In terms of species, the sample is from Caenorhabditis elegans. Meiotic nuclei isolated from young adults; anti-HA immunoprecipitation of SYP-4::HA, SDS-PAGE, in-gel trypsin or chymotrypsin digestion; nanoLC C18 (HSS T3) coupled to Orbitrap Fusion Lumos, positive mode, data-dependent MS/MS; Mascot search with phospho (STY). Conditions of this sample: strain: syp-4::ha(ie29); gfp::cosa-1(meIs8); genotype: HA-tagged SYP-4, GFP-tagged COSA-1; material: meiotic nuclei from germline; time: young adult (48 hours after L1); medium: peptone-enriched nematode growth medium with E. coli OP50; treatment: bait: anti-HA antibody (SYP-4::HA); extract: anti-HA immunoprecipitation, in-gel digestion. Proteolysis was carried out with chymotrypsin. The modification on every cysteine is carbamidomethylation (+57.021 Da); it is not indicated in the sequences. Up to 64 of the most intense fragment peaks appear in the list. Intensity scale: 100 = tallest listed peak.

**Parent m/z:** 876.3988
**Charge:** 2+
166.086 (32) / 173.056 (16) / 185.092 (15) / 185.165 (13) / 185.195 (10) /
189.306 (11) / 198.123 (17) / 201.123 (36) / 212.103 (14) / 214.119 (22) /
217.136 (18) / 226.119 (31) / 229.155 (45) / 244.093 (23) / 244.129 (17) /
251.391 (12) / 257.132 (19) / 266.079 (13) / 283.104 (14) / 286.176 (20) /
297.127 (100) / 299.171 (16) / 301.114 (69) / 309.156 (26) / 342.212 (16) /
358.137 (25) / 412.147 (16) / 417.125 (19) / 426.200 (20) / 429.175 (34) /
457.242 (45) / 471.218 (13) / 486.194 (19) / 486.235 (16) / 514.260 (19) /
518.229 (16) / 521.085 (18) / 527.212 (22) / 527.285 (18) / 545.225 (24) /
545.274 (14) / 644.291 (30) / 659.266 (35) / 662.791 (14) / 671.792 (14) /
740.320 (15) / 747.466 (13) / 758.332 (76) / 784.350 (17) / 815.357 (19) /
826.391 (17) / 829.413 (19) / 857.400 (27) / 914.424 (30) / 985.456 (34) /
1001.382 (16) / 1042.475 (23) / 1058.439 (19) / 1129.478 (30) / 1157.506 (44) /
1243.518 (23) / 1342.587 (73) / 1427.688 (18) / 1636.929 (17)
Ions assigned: 166.086 [y1], 297.127 [y2], 214.119 [b2], 342.212 [b3], 457.242 [b4], 514.260 [b5], 758.332 [b7], 857.400 [b8], 914.424 [b9], 985.456 [b10], 1042.475 [b11], 1157.506 [b12], 1342.587 [b14], 671.792 [b14 2+], 740.320 [b7-H2O], 662.791 [b14-H2O 2+], 244.093 [AGD internal], 299.171 [QGI internal], 301.114 [GDQ internal], 358.137 [GDQG internal], 417.125 [DGED internal]
Top candidate: VNKDGEDVGAGDQGIMF
Probability: 99%
PTMs: none
Elemental formula: C73H114N20O28S
Mass error: -0.1 ppm
Share of listed intensity explained: 46%
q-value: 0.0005
Species: Caenorhabditis elegans
Observed mass: 1750.783 Da
Termini: one end was not made by the enzyme